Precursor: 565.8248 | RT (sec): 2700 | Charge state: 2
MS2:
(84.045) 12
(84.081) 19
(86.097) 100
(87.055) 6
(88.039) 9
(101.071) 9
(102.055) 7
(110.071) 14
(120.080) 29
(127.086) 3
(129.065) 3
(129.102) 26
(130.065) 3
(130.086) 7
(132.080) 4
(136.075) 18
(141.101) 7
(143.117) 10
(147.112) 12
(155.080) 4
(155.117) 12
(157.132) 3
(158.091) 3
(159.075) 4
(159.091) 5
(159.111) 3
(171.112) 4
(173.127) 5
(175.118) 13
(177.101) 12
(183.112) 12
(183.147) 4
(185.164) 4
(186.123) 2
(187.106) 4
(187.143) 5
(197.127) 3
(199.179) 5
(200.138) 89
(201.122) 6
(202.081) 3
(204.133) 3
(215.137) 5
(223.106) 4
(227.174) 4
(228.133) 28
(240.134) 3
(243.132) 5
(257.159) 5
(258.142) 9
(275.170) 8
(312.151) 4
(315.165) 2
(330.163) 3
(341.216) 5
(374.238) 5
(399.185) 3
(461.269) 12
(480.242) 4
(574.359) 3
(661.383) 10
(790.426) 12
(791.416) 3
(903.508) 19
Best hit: NILESISVQK (very strong)
Mods: none | Precursor error: +0.7 ppm | Source protein: Protein translocase subunit SecA (secA, A0T0G5) | Order not shown by the fragments: N1-I2, S5-I6
Matched peaks: imm E-H2O (84.05), imm K-NH3 (84.08), imm L/I (86.10), a1 (87.06), imm Q (101.07), imm E (102.06), y1-H2O (129.10), y1-NH3 (130.09), y1 (147.11), SV-CO internal (159.11), SI-CO internal (173.13), SI-H2O internal (183.11), SV internal (187.11), IL-CO internal (199.18), a2 (200.14), SI internal (201.12), LE-CO internal (215.14), IL internal (227.17), b2 (228.13), LE internal (243.13), y2-H2O (257.16), y2-NH3 (258.14), y2 (275.17), LES-H2O internal (312.15), SVQ internal (315.17), LES internal (330.16), b3 (341.22), y3 (374.24), y4 (461.27), y6 (661.38), y7 (790.43), y8 (903.51)

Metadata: The material is from Phaeodactylum tricornutum. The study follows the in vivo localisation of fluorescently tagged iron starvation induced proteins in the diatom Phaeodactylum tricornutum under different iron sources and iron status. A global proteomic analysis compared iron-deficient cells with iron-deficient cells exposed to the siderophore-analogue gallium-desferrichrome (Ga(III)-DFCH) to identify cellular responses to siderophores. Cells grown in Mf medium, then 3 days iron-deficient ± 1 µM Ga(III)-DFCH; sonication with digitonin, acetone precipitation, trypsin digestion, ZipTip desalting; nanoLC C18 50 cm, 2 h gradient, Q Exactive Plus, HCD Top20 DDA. Enzymatic digestion was performed using trypsin. Instrument | Q Exactive Plus.